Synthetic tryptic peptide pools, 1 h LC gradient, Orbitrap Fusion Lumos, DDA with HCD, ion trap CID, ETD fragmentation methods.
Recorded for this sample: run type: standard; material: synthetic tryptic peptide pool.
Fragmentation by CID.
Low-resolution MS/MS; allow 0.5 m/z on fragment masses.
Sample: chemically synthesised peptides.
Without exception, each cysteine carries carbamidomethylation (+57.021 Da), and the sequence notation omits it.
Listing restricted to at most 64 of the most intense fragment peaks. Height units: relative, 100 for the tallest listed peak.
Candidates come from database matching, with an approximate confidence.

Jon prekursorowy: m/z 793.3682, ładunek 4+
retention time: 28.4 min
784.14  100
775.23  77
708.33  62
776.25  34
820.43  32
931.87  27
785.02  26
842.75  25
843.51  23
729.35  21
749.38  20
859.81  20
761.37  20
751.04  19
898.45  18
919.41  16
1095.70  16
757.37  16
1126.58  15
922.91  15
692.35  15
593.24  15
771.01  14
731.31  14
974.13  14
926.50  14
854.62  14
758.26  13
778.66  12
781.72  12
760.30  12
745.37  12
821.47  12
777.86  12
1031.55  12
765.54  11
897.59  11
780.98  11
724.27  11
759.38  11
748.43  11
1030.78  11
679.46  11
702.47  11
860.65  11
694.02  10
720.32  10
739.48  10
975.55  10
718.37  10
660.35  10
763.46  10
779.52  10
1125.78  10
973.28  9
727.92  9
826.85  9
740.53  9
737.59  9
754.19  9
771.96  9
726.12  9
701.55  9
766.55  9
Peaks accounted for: 593.24 -> y(5), 692.35 -> y(6), 708.33 -> b(20)+++, 820.43 -> y(7), 821.47 -> y(7) isotope, 854.62 -> b(15)++, 919.41 -> y(8), 926.50 -> b(17)++, 1126.58 -> b(21)++
Call: STHLSESESLPEHCLSGPSSQ(deam)VQVDTTEK
Match confidence: 40%
Runners-up: STHLSESESLPEHCLSGPSSQVQVDTTEK selected as M+1 [25%]; STHLSESESLPEHCLSGPSSQVQ(deam)VDTTEK [10%]
Precursor neutral mass: 3169.444 Da